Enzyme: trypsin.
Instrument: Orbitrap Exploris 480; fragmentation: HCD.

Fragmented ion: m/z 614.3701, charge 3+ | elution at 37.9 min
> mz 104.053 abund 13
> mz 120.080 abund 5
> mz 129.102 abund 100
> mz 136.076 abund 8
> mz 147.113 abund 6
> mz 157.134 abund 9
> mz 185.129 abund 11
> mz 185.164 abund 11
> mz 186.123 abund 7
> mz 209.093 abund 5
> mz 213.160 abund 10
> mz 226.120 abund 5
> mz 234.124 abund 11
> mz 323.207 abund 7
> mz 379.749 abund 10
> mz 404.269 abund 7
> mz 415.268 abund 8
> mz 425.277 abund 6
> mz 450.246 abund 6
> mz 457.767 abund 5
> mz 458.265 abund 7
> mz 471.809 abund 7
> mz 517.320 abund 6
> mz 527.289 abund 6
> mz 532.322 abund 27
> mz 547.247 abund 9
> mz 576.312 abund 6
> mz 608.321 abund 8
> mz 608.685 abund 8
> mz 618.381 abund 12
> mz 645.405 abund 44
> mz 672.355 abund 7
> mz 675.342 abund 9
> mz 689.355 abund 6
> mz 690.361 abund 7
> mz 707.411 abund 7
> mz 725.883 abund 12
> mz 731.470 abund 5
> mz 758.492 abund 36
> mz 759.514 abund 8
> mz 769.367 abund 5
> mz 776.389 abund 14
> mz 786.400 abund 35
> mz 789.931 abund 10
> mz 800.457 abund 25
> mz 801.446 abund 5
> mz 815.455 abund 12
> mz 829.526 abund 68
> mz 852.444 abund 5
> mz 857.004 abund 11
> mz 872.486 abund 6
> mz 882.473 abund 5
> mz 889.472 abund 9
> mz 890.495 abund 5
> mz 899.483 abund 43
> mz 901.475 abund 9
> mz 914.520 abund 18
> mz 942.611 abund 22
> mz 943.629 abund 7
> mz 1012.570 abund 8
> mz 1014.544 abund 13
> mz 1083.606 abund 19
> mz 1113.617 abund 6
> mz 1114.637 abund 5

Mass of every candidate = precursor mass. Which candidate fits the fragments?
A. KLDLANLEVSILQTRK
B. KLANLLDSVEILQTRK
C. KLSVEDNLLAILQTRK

It's C: KLSVEDNLLAILQTRK. b and y ions that find a matching peak: 10 for A, 10 for B and 19 for C.

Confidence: 0.99
Marked peaks: y1-18 (129.102), y1 (147.113), LA-28 internal (157.134), LA internal (185.129), y5(2+) (323.207), y6(2+) (379.749), y7(2+) (415.268), b8(2+) (450.246), y8(2+) (471.809), y4 (532.322), y5 (645.405), b6 (672.355), y12(2+) (707.411), y6 (758.492), b7-17 (769.367), b7 (786.400), y14(2+) (800.457), y7 (829.526), y15(2+) (857.004), b8 (899.483), y8 (942.611), b9 (1012.570), b10 (1083.606)
Probable second peptide in the scan: NFKAEVYVLTKEEGGR/3 at m/z 613.99, with y5 (547.247), y6 (675.342), y7 (776.389), y8 (889.472)